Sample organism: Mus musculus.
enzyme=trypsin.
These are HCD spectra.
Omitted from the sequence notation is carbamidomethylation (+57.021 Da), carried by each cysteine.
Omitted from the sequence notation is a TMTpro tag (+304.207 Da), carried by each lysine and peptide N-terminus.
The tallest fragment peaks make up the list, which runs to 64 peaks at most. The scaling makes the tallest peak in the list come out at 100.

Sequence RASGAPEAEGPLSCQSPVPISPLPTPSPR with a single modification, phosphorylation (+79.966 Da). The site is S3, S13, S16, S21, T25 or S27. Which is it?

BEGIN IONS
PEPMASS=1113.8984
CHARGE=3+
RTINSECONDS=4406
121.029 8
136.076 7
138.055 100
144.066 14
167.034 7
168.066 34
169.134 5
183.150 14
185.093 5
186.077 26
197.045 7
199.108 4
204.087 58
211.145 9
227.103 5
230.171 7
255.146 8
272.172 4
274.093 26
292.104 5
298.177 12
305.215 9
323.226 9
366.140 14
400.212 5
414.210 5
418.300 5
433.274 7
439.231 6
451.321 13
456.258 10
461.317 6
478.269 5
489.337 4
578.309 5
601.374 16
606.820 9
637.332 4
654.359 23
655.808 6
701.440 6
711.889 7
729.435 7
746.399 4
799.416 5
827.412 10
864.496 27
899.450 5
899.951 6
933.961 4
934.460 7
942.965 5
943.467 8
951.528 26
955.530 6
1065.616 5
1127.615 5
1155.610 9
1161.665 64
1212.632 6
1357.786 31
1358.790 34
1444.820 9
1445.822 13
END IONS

The position is S3, as in RAS(ph)GAPEAEGPLSCQSPVPISPLPTPSPR. The observation of b(5)(2+) at 414.210, b(10)(2+) at 655.808 and b(5) at 827.412 is consistent with S3 and inconsistent with S13. Compatible with b(10)(2+) at 655.808, b(5) at 827.412 and y(14) at 1444.820: S3. Not compatible: S16. The modification must be on S3, not on S21, to fit y(9) at 951.528, y(11) at 1161.665 and y(13) at 1357.786.

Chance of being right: 0.99
Assigned peaks: [(255.15, "y(2)-NH3"), (272.17, "y(2)"), (298.18, "int(PLS)"), (305.22, "intact tag"), (414.21, "b(5)(2+)"), (439.23, "y(4)-NH3"), (456.26, "y(4)"), (461.32, "b(1)"), (478.27, "b(7)-H3PO4(2+)"), (578.31, "b(9)-H3PO4(2+)"), (601.37, "b(3)-H3PO4"), (606.82, "b(10)-H3PO4(2+)"), (637.33, "y(6)-NH3"), (654.36, "y(6)"), (655.81, "b(10)(2+)"), (711.89, "b(12)-H3PO4(2+)"), (729.44, "b(5)-H3PO4"), (799.42, "a(5)"), (827.41, "b(5)"), (864.50, "y(8)"), (899.45, "b(15)-H3PO4(2+)"), (899.95, "b(15)-H3PO4(2+) isotope"), (942.97, "b(16)-H3PO4(2+)"), (943.47, "b(16)-H3PO4(2+) isotope"), (951.53, "y(9)"), (955.53, "b(7)-H3PO4"), (1155.61, "b(9)-H3PO4"), (1161.67, "y(11)"), (1212.63, "b(10)-H3PO4"), (1357.79, "y(13)"), (1358.79, "y(13) isotope"), (1444.82, "y(14)"), (1445.82, "y(14) isotope")]